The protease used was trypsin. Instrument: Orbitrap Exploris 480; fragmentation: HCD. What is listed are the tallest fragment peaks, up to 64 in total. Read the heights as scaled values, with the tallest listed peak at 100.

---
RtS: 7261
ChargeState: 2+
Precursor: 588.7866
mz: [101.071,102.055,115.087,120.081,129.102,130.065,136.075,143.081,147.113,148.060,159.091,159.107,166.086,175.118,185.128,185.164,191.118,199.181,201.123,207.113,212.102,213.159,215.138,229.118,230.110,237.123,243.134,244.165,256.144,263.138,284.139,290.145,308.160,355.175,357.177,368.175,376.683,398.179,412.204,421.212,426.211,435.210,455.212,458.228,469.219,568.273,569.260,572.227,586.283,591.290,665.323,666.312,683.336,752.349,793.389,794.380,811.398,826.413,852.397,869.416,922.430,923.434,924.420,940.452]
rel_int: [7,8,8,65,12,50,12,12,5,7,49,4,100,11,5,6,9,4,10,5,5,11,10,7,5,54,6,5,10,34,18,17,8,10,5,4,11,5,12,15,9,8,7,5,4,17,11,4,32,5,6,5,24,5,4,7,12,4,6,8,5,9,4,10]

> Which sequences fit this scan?
- QTLENPWAAF, 99%

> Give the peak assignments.
166.086 -> y1 +F | 237.123 -> y2 +A | 308.160 -> y3 +A | 591.290 -> y5 +PW | 230.110 -> b2 +QT | 586.283 -> b5 +LEN | 683.336 -> b6 +P | 869.416 -> b7 +W | 940.452 -> b8 +A | 212.102 -> b2-H2O | 455.212 -> b4-NH3 | 568.273 -> b5-H2O | 569.260 -> b5-NH3 | 665.323 -> b6-H2O | 666.312 -> b6-NH3 | 852.397 -> b7-NH3 | 922.430 -> b8-H2O | 923.434 -> b8-NH3 | 101.071 -> a1 | 115.087 -> int AA-CO | 143.081 -> int AA | 215.138 -> int TL | 243.134 -> int LE | 256.144 -> int PW-CO | 284.139 -> int PW | 355.175 -> int PWA | 357.177 -> int LEN | 398.179 -> int NPW | 426.211 -> int PWAA | 469.219 -> int NPWA | 102.055 -> imm(E) | 120.081 -> imm(F) | 159.091 -> imm(W)

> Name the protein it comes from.
30S ribosomal protein S1 (rpsA, Q1MN58, Rhizobium johnstonii), residues 354 to 363; the same sequence is also encoded elsewhere (other genes: 2).